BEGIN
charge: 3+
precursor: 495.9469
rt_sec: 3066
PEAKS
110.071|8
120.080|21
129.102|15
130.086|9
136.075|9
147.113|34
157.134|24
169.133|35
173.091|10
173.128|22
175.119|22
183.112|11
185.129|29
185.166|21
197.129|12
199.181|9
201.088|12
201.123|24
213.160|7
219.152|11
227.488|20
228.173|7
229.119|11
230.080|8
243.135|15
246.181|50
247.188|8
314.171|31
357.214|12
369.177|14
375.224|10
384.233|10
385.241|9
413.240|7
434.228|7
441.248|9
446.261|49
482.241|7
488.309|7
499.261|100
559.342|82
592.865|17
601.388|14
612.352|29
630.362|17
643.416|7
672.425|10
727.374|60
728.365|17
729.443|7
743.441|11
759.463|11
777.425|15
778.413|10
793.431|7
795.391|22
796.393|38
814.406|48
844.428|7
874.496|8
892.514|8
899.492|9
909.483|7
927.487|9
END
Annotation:
129.102 → y1-18
130.086 → y1-17
147.113 → y1
157.134 → internal IA-28
173.091 → internal AE-28
173.128 → internal SI-28
183.112 → internal SI-18
185.129 → internal IA
201.088 → internal AE
201.123 → internal SI
228.173 → y2-18
229.119 → internal LD
246.181 → y2
314.171 → internal IAE
357.214 → y3-18
375.224 → y3
384.233 → b3
385.241 → internal SIIA
413.240 → internal IAEV
446.261 → y4
482.241 → b4-17
499.261 → b4
559.342 → y5
612.352 → b5
672.425 → y6
727.374 → b6
759.463 → y7
796.393 → b7-18
814.406 → b7
874.496 → y8
899.492 → a8
909.483 → b8-18
927.487 → b8
Matches: {"RNLDLDSIIAEVK": "confident, 99%"}
Modified residues: none; Error: -0.7 ppm; Share of listed intensity explained: 67%; Cleavages seen: 10 of 12; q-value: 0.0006; Peptide ends: one end was not made by the enzyme; Stretches of unproven order: R1-L3

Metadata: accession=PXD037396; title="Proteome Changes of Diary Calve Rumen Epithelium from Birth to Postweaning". The sample material stems from Bos taurus. Conditions of this sample: strain: Holstein; material: rumen epithelium. Proteins were cut into peptides with trypsin. Spectra were acquired by HCD fragmentation; the instrument was Q Exactive HF.